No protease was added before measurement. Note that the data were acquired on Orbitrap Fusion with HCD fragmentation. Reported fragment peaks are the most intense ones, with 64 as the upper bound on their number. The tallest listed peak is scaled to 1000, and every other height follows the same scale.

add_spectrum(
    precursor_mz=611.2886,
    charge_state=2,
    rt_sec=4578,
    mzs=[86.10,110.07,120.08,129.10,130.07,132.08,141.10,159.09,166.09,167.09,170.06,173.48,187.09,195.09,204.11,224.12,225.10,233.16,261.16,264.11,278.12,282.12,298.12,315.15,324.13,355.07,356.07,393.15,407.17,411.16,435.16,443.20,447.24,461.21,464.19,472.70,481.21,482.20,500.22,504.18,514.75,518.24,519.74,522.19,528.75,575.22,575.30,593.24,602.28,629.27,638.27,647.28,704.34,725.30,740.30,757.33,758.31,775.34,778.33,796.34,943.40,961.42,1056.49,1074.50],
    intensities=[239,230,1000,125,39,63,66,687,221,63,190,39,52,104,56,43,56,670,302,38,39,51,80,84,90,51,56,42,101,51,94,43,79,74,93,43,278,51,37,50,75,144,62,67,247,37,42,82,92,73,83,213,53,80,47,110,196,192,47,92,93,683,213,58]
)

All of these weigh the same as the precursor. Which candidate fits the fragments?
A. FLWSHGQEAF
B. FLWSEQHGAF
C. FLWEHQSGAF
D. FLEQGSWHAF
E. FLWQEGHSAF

Choice E, FLWQEGHSAF. The number of matched b and y ions is 9 for A, 9 for B, 9 for C, 7 for D and 14 for E.

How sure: firm, 99%
Annotated peaks:
y1+ 166.09
y4+ 461.21
y5+ 518.24
y6+ 647.28
y7+ 775.34
y8+ 961.42
y8++ 481.21
y9+ 1074.50
b2+ 261.16
b3+ 447.24
b4+ 575.30
b5+ 704.34
b9+ 1056.49
b9++ 528.75
y4-H2O+ 443.20
y5-H2O+ 500.22
y6-H2O+ 629.27
y7-H2O+ 757.33
y7-NH3+ 758.31
y8-H2O+ 943.40
y8-NH3++ 472.70
b9-H2O++ 519.74
a2+ 233.16
p-H2O++ 602.28
int. GH-CO 167.09
int. GH 195.09
int. HS 225.10
int. GHS-H2O 264.11
int. GHS 282.12
int. WQ 315.15
int. EGH 324.13
int. EGHS 411.16
L/I immonium 86.10
H immonium 110.07
F immonium 120.08
W immonium 159.09